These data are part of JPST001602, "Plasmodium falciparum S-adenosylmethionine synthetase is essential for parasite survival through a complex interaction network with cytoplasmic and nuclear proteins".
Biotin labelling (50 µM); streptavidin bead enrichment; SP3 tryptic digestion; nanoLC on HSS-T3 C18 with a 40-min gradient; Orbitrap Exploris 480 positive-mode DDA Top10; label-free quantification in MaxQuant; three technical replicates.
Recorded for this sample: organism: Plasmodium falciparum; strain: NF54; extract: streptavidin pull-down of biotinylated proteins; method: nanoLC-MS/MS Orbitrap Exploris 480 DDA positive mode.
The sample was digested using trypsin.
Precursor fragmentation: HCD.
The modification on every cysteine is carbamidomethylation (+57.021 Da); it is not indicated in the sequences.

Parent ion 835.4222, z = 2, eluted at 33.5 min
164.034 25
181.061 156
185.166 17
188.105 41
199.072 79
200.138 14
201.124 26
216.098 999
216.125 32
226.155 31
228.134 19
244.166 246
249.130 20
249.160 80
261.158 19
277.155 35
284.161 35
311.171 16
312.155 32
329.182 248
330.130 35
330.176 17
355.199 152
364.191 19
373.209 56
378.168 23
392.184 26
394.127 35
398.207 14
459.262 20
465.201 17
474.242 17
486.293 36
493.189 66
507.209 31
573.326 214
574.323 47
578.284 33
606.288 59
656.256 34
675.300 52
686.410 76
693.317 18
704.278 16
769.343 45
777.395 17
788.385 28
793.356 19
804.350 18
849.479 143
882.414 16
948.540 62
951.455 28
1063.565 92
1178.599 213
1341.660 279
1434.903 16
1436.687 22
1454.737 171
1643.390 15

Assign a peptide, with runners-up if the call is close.
SQLYDDVYISIEPK
Confidence: secure, 99%

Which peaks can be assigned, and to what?
y2 244.166 | y3 373.209 | y4 486.293 | y5 573.326 | y6 686.410 | y7 849.479 | y8 948.540 | y9 1063.565 | y10 1178.599 | y11 1341.660 | y12 1454.737 | b2 216.098 | b3 329.182 | y2-H2O 226.155 | y3-H2O 355.199 | b2-NH3 199.072 | b3-H2O 311.171 | b3-NH3 312.155 | b7-NH3 804.350 | a2 188.105 | int. IS 201.124 | int. LY-CO 249.160 | int. LY 277.155 | int. DDV 330.130 | int. YIS 364.191 | int. DVY 378.168 | int. LYD 392.184 | int. YDD 394.127 | int. LYDD 507.209

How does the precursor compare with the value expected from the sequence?
+3.1 ppm, based on a calculated m/z of 835.4196.

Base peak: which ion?
m/z 216.098 = b2; the first 2 residues (SQ), charge 1+.